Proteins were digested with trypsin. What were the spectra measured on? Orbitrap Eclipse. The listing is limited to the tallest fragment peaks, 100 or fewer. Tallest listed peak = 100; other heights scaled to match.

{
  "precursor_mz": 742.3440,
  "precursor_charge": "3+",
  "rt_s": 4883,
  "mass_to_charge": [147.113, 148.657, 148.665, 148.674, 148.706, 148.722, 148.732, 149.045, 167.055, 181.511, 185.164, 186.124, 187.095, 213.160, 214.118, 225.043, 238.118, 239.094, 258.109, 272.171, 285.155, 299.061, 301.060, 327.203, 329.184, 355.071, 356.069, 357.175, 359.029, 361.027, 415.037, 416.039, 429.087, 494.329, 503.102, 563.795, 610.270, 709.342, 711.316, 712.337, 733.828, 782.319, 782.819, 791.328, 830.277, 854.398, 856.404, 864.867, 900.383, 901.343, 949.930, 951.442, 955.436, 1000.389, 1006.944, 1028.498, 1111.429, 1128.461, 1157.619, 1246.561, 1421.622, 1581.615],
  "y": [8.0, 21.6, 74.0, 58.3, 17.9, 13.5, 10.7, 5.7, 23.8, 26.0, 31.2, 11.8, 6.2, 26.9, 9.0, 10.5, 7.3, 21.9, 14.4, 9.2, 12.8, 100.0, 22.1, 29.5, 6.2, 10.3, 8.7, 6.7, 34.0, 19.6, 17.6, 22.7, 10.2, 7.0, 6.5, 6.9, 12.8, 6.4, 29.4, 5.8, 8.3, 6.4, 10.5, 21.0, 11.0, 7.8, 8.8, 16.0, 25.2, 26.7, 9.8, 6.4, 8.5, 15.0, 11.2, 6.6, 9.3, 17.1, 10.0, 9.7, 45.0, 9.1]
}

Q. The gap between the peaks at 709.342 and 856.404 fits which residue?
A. With a residue mass of 147.068, phenylalanine (F) matches the gap of 147.062.

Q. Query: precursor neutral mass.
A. 2224.010 Da, the result of (m/z minus 1.00728) times 3.

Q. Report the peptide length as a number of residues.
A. 20 residues long.

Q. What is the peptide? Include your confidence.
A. VLNVAFC(cam)PDDTHFVSSSSDK (confident)

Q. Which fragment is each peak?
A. 147.113: y1, 185.164: a2, 213.160: b2, 285.155: internal NVA, 327.203: b3, 610.270: y6, 709.342: y7, 711.316: y13 2+, 782.319: y14-H2O 2+, 782.819: y14-NH3 2+, 791.328: y14 2+, 856.404: y8, 864.867: y15 2+, 900.383: y16 2+, 949.930: y17 2+, 1006.944: y18 2+, 1421.622: y13

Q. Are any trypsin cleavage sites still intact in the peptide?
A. Missed cleavages: none.

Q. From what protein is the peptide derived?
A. Superkiller complex protein 8 (SKIC8, Q9GZS3), residues 235 to 254.

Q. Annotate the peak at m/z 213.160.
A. Peak m/z 213.160 -> b2: the first 2 residues (VL), charge 1+.

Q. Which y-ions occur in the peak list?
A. y1, y6, y7, y8, y13, y14, y15, y16, y17 and y18.